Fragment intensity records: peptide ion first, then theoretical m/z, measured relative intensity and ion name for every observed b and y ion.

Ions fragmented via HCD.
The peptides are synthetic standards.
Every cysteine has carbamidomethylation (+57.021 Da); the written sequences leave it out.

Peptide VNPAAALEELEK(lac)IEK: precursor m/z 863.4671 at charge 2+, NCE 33
```
	147.1128; 30 y(1)
	214.1186; 75 b(2)
	276.1554; 24 y(2)
	311.1714; 100 b(3)
	382.2085; 19 b(4)
	389.2395; 15 y(3)
	453.2456; 10 b(5)
	589.3555; 36 y(4)
	718.3981; 24 y(5)
	756.9114; 13 y(13)(2+)
	831.4822; 22 y(6)
	960.5248; 35 y(7)
	1089.5674; 41 y(8)
	1202.6515; 37 y(9)
	1273.6886; 32 y(10)
	1344.7257; 26 y(11)
	1512.8156; 9 y(13)
```

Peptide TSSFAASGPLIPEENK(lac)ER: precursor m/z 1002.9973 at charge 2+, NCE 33
```
	175.1190; 93 y(1)
	747.3632; 8 y(5)
	919.4520; 5 b(10)
	973.4585; 100 y(7)
	1086.5426; 8 y(8)
	1296.6794; 27 y(10)
	1353.7009; 20 y(11)
	1440.7329; 21 y(12)
	1511.7700; 9 y(13)
	1582.8071; 6 y(14)
```

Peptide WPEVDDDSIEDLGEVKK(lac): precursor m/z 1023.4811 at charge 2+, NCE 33
```
	219.1339; 19 y(1)
	284.1393; 19 b(2)
	347.2289; 100 y(2)
	413.1819; 34 b(3)
	446.2973; 39 y(3)
	512.2504; 5 b(4)
	627.2773; 7 b(5)
	632.3614; 39 y(5)
	742.3043; 7 b(6)
	745.4454; 34 y(6)
	857.3312; 11 b(7)
	860.4724; 23 y(7)
	930.4415; 19 y(16)(2+)
	944.3632; 5 b(8)
	989.5150; 32 y(8)
	1057.4473; 7 b(9)
	1102.5990; 16 y(9)
	1186.4899; 7 b(10)
	1189.6311; 23 y(10)
	1301.5168; 26 b(11)
	1304.6580; 15 y(11)
	1414.6008; 5 b(12)
	1419.6849; 15 y(12)
	1534.7119; 34 y(13)
	1600.6649; 5 b(14)
	1633.7803; 17 y(14)
	1762.8229; 12 y(15)
	1859.8756; 10 y(16)
```

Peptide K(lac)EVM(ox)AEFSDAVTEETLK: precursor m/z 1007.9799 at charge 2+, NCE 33
```
	147.1128; 66 y(1)
	330.1660; 100 b(2)
	429.2344; 92 b(3)
	720.3774; 39 y(6)
	890.4829; 32 y(8)
	1005.5099; 55 y(9)
	1092.5419; 42 y(10)
	1239.6104; 67 y(11)
	1439.6901; 58 y(13)
	1685.7938; 33 y(15)
```